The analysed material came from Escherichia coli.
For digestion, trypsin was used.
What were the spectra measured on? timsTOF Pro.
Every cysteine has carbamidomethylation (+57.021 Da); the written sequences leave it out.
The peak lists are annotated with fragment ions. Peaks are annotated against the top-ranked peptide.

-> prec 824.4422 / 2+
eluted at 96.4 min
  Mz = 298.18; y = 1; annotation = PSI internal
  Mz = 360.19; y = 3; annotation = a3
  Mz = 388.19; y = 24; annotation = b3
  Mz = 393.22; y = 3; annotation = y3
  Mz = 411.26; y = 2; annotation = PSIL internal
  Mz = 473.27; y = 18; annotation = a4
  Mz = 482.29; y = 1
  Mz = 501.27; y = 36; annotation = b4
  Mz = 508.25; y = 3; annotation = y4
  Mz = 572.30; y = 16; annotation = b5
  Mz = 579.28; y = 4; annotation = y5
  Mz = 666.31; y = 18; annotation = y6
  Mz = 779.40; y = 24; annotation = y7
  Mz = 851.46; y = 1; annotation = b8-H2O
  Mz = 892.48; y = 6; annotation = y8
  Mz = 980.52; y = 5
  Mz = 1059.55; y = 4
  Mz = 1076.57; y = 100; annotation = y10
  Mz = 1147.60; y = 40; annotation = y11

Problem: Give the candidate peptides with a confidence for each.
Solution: (-17.03)-QYLIAPSILSADFAR, secure